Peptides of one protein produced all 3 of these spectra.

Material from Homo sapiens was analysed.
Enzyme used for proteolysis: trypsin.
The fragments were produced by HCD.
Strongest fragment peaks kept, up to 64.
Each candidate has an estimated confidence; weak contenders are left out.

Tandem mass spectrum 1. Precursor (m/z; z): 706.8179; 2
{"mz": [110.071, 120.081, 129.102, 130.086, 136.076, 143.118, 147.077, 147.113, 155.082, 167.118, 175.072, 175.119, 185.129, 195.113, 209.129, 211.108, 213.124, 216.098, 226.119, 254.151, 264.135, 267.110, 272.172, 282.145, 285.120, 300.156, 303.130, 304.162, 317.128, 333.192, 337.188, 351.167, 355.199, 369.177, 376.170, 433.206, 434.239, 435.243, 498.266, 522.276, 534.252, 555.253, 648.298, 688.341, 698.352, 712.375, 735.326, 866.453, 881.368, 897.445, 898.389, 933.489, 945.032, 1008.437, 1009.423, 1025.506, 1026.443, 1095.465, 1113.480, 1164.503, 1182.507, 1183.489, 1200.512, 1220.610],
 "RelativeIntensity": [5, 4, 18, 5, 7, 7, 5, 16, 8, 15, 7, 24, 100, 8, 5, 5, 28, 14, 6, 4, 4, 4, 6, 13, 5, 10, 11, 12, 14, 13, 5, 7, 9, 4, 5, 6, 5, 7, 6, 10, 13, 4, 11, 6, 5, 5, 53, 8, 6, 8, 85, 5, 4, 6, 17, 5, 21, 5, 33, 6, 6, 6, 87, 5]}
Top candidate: [+42.0106]-GISSQYSNTEER
Conf.: 0.99
Assignments: {"136.08": "immonium Y", "147.08": "SS-CO internal", "175.07": "SS internal", "175.12": "y1", "185.13": "a2", "195.11": "b2-H2O", "213.12": "b2", "216.10": "SQ internal", "282.15": "b3-H2O", "285.12": "SSQ-H2O internal", "300.16": "b3", "303.13": "SSQ internal", "304.16": "y2", "369.18": "b4-H2O", "433.21": "y3", "534.25": "y4", "648.30": "y5", "735.33": "y6", "881.37": "y7-NH3", "898.39": "y7", "1008.44": "y8-H2O", "1009.42": "y8-NH3", "1026.44": "y8", "1095.47": "y9-H2O", "1113.48": "y9", "1182.51": "y10-H2O", "1183.49": "y10-NH3", "1200.51": "y10"}

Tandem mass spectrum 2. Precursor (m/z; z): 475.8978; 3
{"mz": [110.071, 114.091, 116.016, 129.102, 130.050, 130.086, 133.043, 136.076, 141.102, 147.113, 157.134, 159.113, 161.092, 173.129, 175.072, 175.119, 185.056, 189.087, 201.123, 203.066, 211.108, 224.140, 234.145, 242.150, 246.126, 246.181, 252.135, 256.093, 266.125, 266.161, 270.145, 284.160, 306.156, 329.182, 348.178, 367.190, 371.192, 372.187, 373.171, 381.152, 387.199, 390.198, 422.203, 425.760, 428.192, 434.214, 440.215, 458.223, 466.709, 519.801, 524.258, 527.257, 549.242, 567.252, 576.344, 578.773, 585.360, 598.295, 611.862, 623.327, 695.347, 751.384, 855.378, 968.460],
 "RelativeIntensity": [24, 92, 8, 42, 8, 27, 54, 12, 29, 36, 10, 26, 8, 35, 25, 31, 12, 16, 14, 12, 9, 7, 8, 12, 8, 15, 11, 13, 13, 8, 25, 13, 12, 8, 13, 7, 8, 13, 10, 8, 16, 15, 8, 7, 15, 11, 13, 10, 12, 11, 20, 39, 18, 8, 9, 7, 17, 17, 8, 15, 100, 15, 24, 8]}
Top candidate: [+42.0106]-VQTSLC[+57.0215]PAHQDK
Conf.: 0.99
Assignments: {"110.07": "immonium H", "114.09": "a1", "129.10": "y1-H2O", "130.09": "y1-NH3", "133.04": "immonium C(cam)", "147.11": "y1", "161.09": "TS-CO internal", "173.13": "SL-CO internal", "189.09": "TS internal", "201.12": "SL internal", "242.15": "a2", "252.14": "b2-H2O", "266.13": "HQ internal", "270.15": "b2", "306.16": "PAH internal", "348.18": "y6++", "371.19": "b3", "372.19": "y3-H2O", "373.17": "y3-NH3", "381.15": "HQD internal", "390.20": "y3", "428.19": "y7++", "434.21": "PAHQ internal", "440.22": "b4-H2O", "458.22": "b4", "527.26": "y4", "549.24": "PAHQD internal", "578.77": "y10++", "598.30": "y5", "695.35": "y6", "855.38": "y7", "968.46": "y8"}

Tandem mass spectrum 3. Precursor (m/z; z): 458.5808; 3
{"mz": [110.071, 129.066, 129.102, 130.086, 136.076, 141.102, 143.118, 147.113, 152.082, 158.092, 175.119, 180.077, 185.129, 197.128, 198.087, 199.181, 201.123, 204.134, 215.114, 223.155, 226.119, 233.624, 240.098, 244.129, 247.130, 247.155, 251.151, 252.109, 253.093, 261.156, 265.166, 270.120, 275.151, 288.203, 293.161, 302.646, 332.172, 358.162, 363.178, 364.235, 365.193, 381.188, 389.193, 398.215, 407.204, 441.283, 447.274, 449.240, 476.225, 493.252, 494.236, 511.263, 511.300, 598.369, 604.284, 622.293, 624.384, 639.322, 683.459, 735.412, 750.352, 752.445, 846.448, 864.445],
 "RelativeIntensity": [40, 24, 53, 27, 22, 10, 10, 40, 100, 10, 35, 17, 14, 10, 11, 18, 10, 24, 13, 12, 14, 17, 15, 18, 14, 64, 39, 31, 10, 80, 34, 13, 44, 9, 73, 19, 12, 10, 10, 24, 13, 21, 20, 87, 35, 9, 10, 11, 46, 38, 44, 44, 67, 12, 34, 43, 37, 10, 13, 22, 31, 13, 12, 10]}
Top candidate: [+42.0106]-HLGGSQQLLHNK
Conf.: 0.99
Assignments: {"110.07": "immonium H", "129.10": "y1-H2O", "130.09": "y1-NH3", "147.11": "y1", "152.08": "a1", "180.08": "b1", "223.16": "LH-CO internal", "244.13": "y2-NH3", "251.15": "LH internal", "252.11": "HN internal", "261.16": "y2", "265.17": "a2", "275.15": "b2-H2O", "293.16": "b2", "302.65": "b6-H2O++", "332.17": "b3-H2O", "364.24": "LLH internal", "365.19": "LHN internal", "381.19": "y3-NH3", "389.19": "b4-H2O", "398.22": "y3", "407.20": "b4", "476.23": "b5-H2O", "494.24": "b5", "511.30": "y4", "604.28": "b6-H2O", "622.29": "b6", "624.38": "y5", "735.41": "y6-NH3", "750.35": "b7", "752.45": "y6"}

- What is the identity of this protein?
  Semenogelin-1 (SEMG1, P04279).

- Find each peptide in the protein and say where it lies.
  HLGGSQQLLHNK (99-110), GISSQYSNTEER (154-165), VQTSLCPAHQDK (234-245).

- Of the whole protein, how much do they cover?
  Of 462 residues, they cover 36 (8%).